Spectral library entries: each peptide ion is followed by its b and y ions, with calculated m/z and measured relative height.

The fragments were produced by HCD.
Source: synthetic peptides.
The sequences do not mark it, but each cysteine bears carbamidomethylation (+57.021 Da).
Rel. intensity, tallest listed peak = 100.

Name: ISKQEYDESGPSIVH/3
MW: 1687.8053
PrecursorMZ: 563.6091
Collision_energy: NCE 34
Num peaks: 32
156.077 100 y1+
201.123 13 b2+
228.134 1 y4++
255.145 63 y2+
276.661 57 y5++
293.663 1 b5++
305.171 9 y6++
329.218 3 b3+
348.687 2 y7++
368.229 12 y3+
432.709 6 b7++
455.261 28 y4+
457.277 8 b4+
497.230 2 b8++
552.314 36 y5+
586.320 8 b5+
609.336 31 y6+
661.299 1 b12++
696.367 28 y7+
744.852 3 y13++
749.383 4 b6+
788.368 6 y14++
825.410 6 y8+
864.410 8 b7+
940.437 6 y9+
993.452 2 b8+
1080.484 1 b9+
1103.500 4 y10+
1232.543 3 y11+
1234.559 1 b11+
1321.591 1 b12+
1360.602 1 y12+

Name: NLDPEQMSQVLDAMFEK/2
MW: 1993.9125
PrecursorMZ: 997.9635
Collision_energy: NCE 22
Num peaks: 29
147.113 3 y1+
228.134 19 b2+
276.155 3 y2+
343.161 12 b3+
423.224 10 y3+
554.264 7 y4+
569.257 3 b5+
625.301 9 y5+
697.315 7 b6+
740.328 11 y6+
826.887 100 y14++
828.356 11 b7+
853.412 13 y7+
884.400 41 y15++
915.388 4 b8+
940.942 3 y16++
952.481 7 y8+
1043.446 3 b9+
1080.539 6 y9+
1142.515 4 b10+
1167.571 15 y10+
1255.599 4 b11+
1298.612 13 y11+
1370.626 3 b12+
1426.671 5 y12+
1441.663 2 b13+
1572.703 4 b14+
1652.766 19 y14+
1767.793 4 y15+

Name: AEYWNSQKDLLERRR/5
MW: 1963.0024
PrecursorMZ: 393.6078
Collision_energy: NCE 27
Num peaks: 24
163.112 8 y3+++
166.114 1 y2++
175.119 29 y1+
201.087 39 b2+
244.164 19 y3++
281.515 13 y6+++
308.686 4 y4++
319.858 2 y7+++
331.220 1 y2+
362.556 4 y8+++
364.150 3 b3+
365.228 14 y5++
405.242 2 y9+++
421.770 43 y6++
434.253 45 y10+++
472.267 100 y11+++
479.283 44 y7++
487.321 2 y3+
534.294 89 y12+++
543.331 36 y8++
588.648 4 y13+++
607.360 14 y9++
650.876 37 y10++
707.897 25 y11++

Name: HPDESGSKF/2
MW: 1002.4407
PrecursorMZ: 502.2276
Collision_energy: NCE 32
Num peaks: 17
166.086 25 y1+
235.119 71 b2+
294.181 24 y2+
350.146 3 b3+
381.213 4 y3+
419.688 15 b8++
433.698 34 y8++
438.235 6 y4+
479.188 8 b4+
525.267 12 y5+
566.221 5 b5+
623.242 25 b6+
654.309 13 y6+
710.274 76 b7+
769.336 24 y7+
838.369 12 b8+
866.389 100 y8+

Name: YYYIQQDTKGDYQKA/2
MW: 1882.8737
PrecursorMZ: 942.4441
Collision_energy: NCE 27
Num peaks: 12
218.150 41 y2+
327.134 85 b2+
490.197 100 b3+
509.272 35 y4+
697.849 24 y12++
779.381 71 y13++
860.912 33 y14++
897.920 27 b14++
1025.490 26 y9+
1281.607 49 y11+
1375.616 26 b11+
1394.691 34 y12+

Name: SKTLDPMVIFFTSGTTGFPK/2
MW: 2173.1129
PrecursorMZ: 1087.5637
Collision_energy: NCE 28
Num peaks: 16
147.113 5 y1+
216.134 21 b2+
244.166 29 y2+
317.182 6 b3+
430.266 8 b4+
545.293 100 b5+
707.372 7 y7+
773.386 8 b7+
872.455 28 b8+
895.452 20 y9+
985.539 19 b9+
1042.520 14 y10+
1189.589 31 y11+
1302.673 33 y12+
1401.741 7 y13+
1629.834 72 y15+

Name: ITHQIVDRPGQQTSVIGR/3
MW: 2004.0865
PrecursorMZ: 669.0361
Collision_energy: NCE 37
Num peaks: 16
175.119 14 y1+
215.139 2 b2+
232.140 2 y2+
352.198 10 b3+
480.257 8 b4+
521.786 4 y10++
599.836 46 y11++
632.373 7 y6+
657.350 14 y12++
706.884 45 y13++
760.431 5 y7+
763.426 100 y14++
827.455 98 y15++
895.985 23 y16++
946.508 7 y17++
1042.564 18 y10+